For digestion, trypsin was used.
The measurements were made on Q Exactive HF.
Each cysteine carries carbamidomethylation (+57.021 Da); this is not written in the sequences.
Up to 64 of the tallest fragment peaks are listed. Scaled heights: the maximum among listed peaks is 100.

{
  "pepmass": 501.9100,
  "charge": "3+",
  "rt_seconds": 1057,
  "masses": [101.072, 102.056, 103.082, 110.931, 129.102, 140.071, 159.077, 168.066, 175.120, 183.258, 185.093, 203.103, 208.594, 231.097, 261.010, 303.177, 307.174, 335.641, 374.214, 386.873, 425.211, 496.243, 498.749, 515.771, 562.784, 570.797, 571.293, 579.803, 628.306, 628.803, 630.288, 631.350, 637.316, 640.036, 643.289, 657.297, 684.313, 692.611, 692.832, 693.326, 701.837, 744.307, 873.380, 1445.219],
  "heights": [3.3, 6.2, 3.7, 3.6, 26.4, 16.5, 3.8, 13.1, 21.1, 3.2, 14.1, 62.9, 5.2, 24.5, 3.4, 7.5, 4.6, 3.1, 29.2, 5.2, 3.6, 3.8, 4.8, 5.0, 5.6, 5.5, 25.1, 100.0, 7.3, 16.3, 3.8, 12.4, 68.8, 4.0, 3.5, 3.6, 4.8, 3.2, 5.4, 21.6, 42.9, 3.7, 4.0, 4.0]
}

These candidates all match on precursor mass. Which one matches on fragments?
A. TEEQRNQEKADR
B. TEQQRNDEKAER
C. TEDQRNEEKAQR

TEDQRNEEKAQR (C).

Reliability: near certain
Assigned peaks: 175.120 = y1, 303.177 = y2, 374.214 = y3, 631.350 = y5, 515.771 = y8^2, 579.803 = y9^2, 386.873 = y9^3, 637.316 = y10^2, 425.211 = y10^3, 701.837 = y11^2, 231.097 = b2, 630.288 = b5, 873.380 = b7, 307.174 = y5-18^2, 570.797 = y9-18^2, 571.293 = y9-17^2, 628.306 = y10-18^2, 628.803 = y10-17^2, 692.832 = y11-18^2, 693.326 = y11-17^2, 203.103 = a2, 101.072 = imm. Q, 102.056 = imm. E